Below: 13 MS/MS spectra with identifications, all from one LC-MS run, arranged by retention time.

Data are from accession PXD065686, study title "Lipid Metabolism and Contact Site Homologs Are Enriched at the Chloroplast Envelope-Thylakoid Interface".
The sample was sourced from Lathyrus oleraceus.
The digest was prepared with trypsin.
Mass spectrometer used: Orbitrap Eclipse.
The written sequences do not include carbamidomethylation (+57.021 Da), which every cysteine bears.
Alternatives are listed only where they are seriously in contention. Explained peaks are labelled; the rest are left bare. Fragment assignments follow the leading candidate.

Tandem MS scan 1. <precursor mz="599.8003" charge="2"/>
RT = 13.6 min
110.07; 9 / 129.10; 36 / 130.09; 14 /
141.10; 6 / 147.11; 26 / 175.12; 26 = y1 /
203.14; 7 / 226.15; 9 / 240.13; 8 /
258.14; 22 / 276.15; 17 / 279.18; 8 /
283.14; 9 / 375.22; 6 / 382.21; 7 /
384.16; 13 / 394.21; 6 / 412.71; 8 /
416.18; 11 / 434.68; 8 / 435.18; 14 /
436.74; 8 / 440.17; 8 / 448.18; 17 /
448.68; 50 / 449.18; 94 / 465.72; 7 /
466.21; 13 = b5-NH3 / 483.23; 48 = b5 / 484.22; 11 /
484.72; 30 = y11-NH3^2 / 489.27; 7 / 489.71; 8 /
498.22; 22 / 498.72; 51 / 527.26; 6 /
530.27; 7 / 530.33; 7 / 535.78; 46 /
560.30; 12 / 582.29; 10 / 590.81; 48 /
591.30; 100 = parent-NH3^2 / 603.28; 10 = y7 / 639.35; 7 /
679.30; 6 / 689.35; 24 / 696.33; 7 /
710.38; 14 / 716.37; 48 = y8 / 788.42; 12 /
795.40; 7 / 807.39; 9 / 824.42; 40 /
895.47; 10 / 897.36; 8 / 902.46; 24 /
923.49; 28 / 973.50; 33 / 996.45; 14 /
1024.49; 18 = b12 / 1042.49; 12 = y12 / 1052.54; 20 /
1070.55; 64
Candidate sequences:
- RGGPDIGGGGAER, probability 90%
Likely co-fragmented peptide: KPANVEANVEK/2 at m/z 599.83, with y1 147.11, b2 226.15, y2 276.15, y3 375.22, y4 489.27, y5 560.30, b6 639.35, y6 689.35, b7 710.38, y7 788.42, b8 824.42, y8 902.46, b9 923.49, y9 973.50, b10 1052.54, y10 1070.55

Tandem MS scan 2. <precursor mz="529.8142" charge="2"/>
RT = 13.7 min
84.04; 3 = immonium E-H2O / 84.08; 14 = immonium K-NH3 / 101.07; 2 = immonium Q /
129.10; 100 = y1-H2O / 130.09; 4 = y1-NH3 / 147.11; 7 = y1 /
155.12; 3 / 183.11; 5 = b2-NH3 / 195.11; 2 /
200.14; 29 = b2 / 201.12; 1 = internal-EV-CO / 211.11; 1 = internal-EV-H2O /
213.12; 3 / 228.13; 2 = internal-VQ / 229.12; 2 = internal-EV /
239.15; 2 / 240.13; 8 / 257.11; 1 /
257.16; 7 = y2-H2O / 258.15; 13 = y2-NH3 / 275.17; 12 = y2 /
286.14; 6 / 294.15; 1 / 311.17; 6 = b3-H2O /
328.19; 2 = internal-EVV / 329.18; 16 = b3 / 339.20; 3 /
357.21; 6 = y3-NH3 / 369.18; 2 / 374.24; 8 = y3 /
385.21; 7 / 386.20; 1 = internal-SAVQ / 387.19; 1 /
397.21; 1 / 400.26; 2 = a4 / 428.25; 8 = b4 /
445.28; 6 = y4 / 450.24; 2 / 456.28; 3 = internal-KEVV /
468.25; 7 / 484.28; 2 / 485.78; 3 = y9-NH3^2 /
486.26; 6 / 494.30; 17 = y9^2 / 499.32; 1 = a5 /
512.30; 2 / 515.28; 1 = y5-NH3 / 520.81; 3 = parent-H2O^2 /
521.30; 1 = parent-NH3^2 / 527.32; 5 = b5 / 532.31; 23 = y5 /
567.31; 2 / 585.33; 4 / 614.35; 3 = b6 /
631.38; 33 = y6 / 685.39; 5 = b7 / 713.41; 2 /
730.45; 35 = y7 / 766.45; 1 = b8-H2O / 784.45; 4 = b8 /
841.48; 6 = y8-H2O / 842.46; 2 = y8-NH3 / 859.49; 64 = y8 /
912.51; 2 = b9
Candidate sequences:
- AKEVVSAVQK, probability 99%

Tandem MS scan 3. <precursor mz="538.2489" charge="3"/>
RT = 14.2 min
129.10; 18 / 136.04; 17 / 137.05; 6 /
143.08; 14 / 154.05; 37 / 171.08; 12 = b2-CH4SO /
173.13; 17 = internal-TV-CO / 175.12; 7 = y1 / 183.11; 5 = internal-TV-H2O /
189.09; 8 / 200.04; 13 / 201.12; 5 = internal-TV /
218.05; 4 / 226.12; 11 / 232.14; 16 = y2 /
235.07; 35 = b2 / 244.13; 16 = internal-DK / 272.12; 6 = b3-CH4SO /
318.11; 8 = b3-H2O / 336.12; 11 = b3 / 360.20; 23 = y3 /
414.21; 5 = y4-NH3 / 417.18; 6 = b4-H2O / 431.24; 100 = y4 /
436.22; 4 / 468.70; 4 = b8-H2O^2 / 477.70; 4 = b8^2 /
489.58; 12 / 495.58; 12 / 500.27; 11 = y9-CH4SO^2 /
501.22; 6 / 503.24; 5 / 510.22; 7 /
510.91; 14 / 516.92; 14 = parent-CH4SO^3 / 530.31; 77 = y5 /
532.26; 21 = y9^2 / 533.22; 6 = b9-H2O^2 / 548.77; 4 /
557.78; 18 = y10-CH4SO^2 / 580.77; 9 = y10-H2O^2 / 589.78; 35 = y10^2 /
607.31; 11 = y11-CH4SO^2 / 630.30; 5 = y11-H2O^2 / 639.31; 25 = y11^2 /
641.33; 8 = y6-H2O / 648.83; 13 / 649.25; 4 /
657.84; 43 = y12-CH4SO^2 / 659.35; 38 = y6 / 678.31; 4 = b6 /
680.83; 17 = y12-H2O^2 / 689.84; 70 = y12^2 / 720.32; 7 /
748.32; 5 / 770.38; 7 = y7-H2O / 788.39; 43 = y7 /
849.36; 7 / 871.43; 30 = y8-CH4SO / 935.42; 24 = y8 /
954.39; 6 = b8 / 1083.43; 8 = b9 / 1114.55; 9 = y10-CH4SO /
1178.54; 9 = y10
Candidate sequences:
- SM[+15.9949]TVDKM[+15.9949]EEVAQGR, probability 99%

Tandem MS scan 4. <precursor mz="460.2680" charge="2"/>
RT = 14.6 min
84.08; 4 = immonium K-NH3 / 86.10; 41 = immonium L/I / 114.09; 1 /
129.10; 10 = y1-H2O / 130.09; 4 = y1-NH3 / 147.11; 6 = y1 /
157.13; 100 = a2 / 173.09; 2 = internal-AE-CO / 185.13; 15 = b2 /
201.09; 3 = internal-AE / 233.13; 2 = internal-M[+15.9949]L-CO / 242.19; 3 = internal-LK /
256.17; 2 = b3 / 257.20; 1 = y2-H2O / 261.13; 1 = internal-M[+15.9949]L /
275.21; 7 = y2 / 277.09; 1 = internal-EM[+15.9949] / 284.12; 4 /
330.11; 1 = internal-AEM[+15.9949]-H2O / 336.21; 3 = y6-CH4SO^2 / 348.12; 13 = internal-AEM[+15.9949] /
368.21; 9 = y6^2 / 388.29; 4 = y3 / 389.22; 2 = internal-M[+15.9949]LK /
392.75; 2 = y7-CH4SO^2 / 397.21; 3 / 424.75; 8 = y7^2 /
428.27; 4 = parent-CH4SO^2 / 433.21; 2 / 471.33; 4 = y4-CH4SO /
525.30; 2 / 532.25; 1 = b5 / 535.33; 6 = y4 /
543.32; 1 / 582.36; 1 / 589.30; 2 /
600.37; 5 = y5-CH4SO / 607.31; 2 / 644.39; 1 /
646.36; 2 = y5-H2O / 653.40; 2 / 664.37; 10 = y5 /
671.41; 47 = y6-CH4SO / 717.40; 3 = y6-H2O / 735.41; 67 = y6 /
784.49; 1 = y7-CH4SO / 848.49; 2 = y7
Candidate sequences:
- AIAEM[+15.9949]LKK, probability 99%

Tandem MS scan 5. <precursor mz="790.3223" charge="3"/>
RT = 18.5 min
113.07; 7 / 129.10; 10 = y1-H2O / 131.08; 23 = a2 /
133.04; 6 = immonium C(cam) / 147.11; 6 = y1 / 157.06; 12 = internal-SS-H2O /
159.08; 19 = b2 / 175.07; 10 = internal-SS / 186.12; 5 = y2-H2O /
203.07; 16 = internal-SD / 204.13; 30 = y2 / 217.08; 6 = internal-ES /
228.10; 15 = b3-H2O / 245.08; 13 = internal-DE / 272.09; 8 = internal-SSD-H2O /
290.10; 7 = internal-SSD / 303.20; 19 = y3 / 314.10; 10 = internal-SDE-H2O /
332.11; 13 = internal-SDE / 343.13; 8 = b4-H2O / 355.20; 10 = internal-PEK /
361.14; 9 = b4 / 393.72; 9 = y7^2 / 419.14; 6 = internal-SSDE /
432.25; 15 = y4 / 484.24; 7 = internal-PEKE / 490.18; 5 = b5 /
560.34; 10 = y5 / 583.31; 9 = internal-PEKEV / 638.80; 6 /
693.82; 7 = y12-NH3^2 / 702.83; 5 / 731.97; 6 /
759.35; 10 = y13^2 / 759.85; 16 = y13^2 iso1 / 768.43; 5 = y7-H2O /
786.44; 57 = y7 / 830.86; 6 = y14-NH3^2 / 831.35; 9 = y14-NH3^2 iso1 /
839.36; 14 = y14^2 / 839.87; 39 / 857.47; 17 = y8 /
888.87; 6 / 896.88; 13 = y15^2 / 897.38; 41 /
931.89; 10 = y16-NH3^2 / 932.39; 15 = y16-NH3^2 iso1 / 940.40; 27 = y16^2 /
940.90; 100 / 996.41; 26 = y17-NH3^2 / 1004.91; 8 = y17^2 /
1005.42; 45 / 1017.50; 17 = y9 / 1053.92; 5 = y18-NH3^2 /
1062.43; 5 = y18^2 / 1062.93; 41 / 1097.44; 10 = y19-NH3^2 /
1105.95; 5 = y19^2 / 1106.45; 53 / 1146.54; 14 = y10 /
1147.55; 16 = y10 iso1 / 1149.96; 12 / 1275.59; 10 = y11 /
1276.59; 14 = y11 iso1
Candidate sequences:
- ASSDESDCNQEECAPEKEVGK, probability 99%

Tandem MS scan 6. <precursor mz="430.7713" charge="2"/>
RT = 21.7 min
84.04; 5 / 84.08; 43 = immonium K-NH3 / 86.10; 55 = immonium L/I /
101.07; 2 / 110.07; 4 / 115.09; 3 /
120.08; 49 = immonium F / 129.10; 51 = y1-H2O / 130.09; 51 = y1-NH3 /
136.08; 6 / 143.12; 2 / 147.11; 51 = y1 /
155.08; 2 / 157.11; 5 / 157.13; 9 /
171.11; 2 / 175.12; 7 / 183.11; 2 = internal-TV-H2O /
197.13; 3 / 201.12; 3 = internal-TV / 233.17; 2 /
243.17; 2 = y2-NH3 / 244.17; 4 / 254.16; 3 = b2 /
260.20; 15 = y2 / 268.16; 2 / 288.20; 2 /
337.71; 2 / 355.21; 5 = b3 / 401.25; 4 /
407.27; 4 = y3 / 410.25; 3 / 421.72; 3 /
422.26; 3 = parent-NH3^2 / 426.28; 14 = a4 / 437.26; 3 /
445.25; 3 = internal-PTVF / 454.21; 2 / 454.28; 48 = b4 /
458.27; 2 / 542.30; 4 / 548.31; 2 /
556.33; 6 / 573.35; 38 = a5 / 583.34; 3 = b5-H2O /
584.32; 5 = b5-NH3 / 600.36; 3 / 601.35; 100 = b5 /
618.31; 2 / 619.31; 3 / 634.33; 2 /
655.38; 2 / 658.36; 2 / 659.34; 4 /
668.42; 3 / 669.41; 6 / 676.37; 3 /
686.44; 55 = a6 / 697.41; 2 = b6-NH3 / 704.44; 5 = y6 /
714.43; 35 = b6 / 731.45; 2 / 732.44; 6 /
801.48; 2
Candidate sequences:
- RPTVFLK, probability 99%

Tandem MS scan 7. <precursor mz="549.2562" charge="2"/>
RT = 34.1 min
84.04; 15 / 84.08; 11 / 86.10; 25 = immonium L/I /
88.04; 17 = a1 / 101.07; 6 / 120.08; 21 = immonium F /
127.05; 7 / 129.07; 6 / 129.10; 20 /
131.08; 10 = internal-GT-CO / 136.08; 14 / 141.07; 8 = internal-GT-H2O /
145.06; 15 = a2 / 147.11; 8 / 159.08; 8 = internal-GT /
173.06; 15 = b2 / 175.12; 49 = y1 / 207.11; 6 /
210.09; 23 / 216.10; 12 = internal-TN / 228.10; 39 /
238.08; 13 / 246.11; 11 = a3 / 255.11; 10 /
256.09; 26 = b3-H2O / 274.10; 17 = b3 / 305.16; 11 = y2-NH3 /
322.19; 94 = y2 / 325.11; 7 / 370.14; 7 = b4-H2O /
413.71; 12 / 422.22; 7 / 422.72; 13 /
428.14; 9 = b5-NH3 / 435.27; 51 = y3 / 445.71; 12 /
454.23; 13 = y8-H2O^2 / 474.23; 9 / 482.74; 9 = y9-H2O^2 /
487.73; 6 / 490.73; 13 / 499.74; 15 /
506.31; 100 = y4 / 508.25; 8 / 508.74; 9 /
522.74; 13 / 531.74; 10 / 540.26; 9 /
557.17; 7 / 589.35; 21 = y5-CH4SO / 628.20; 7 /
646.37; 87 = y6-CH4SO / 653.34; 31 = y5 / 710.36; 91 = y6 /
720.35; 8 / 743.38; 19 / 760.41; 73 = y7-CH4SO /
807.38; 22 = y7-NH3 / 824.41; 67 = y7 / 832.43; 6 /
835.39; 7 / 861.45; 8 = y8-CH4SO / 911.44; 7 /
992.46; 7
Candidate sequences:
- DGTNGM[+15.9949]AIFR, probability 99%

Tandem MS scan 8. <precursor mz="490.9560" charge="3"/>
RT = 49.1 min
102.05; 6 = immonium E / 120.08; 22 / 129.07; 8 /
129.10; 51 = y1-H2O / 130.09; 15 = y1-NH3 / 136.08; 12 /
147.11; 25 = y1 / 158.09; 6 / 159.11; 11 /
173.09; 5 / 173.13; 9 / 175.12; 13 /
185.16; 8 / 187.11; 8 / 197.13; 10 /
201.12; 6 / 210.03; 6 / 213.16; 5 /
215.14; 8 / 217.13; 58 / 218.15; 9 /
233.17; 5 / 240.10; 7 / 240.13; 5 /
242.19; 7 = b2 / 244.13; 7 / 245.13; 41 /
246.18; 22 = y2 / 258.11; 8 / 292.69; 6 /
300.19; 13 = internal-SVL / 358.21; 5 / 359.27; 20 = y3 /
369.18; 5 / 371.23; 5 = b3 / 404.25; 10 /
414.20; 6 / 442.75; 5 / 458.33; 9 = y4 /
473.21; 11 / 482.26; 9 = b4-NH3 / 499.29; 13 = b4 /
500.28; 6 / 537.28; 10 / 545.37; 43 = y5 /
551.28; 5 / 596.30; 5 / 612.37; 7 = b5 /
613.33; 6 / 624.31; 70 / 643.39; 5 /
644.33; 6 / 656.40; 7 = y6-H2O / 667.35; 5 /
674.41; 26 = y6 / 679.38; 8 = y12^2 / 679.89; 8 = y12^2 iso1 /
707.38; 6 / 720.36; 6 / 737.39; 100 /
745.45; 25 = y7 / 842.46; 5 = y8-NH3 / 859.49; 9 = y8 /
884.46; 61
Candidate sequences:
- IKEQLNAESVLVK, probability 99%

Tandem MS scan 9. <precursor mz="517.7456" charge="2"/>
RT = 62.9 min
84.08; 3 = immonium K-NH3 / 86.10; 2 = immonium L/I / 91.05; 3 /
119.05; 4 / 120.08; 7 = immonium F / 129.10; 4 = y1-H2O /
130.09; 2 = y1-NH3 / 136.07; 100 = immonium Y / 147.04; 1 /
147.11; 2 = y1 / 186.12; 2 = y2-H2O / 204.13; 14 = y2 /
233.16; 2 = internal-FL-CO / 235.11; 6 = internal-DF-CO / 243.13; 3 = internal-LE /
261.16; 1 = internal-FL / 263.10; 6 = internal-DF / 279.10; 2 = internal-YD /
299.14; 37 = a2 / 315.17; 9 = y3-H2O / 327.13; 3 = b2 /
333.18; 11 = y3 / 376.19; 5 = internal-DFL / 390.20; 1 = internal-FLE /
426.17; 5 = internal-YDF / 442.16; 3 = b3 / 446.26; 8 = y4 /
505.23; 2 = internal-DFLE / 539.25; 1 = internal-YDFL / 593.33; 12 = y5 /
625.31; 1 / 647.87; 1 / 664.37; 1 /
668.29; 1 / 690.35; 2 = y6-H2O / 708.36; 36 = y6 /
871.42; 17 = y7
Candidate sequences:
- YYDFLEGK, probability 99%

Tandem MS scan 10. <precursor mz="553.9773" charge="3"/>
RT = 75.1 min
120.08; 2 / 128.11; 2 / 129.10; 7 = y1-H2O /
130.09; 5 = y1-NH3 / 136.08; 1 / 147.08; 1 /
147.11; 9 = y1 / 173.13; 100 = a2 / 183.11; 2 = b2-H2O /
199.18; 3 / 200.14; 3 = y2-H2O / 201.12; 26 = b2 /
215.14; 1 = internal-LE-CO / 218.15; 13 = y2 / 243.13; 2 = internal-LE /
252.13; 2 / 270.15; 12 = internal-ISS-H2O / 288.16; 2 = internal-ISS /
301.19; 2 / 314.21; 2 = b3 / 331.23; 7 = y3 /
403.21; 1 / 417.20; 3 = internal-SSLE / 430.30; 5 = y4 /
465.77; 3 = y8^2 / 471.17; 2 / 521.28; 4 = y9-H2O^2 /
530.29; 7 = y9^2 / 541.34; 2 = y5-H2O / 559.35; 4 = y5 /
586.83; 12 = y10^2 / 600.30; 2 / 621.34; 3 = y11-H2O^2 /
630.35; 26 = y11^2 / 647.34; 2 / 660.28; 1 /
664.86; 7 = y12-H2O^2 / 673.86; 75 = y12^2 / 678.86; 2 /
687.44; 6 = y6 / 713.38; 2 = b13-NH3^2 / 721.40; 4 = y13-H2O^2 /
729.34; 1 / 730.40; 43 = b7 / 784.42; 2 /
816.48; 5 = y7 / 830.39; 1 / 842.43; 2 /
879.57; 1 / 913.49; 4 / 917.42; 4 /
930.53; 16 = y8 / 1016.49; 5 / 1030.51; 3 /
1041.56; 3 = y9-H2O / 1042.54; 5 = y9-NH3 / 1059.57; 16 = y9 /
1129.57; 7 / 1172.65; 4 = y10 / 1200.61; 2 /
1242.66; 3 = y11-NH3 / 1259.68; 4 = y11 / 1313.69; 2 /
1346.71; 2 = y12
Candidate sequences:
- SLISSLENEKEVLAK, probability 99%

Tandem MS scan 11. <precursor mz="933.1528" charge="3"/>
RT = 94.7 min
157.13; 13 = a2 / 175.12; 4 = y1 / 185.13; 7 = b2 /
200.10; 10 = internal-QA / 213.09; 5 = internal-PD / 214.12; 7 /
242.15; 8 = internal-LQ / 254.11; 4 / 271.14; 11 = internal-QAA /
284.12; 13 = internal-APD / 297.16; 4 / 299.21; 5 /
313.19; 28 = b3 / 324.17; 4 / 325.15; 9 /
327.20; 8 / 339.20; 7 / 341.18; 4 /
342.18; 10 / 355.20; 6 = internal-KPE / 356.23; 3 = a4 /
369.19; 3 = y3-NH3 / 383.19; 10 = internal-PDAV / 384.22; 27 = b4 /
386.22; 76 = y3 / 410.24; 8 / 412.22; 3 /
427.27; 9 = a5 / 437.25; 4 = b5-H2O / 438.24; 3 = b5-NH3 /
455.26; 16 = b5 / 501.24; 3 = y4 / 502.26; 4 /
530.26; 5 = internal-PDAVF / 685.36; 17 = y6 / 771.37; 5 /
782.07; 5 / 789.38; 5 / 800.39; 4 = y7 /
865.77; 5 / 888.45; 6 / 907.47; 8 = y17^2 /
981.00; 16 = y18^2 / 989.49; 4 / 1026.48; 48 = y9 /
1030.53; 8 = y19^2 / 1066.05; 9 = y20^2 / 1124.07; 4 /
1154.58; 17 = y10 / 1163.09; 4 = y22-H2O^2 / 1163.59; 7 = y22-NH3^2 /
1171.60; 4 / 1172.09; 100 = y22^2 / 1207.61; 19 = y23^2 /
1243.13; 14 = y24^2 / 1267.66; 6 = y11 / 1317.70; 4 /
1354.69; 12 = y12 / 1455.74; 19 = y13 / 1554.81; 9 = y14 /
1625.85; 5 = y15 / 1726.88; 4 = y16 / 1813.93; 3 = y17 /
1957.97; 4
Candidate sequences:
- ALQAAPDAVFSTAVTSLKPEDALDPNR, probability 99%

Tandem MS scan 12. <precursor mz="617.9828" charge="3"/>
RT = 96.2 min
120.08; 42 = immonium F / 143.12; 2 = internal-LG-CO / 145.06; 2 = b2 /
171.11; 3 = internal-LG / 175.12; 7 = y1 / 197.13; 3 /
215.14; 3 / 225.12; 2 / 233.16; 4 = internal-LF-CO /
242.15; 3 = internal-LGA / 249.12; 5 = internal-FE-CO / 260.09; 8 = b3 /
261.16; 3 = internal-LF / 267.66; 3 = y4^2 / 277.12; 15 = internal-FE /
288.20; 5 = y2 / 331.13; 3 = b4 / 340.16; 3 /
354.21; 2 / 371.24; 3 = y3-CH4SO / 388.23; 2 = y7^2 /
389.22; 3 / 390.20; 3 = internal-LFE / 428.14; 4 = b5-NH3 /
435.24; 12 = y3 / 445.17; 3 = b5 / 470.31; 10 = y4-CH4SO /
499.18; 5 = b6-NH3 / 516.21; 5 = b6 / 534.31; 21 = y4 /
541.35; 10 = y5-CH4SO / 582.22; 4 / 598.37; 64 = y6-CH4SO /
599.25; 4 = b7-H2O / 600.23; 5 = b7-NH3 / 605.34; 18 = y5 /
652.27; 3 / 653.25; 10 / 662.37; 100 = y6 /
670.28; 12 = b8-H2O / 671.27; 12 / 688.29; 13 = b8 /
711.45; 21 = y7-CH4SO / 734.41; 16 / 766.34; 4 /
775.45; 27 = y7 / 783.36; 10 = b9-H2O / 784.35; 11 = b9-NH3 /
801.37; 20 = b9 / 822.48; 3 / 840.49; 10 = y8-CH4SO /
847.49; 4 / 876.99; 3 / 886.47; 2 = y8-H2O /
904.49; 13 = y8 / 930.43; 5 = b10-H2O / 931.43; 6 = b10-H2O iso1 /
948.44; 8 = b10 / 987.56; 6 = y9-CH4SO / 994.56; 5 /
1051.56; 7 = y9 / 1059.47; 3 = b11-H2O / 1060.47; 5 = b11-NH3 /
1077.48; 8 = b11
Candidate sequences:
- SGDANATALFELGAVM[+15.9949]LR, probability 99%

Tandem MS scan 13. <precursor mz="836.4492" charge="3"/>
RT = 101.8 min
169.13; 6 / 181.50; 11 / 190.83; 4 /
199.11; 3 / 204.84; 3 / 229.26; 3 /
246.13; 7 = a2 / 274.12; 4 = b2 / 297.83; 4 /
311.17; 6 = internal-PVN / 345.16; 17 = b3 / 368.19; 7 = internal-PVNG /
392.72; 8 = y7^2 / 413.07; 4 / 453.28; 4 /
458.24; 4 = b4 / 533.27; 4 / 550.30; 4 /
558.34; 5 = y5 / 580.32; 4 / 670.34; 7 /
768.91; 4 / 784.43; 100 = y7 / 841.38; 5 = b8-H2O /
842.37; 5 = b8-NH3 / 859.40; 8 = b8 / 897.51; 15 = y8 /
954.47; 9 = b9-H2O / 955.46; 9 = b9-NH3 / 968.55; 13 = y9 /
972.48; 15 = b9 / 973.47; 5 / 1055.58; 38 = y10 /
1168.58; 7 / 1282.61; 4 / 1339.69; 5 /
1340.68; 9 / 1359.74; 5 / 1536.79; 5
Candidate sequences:
- CLALGENTLPVNGISAIPEQLAAR, probability 90%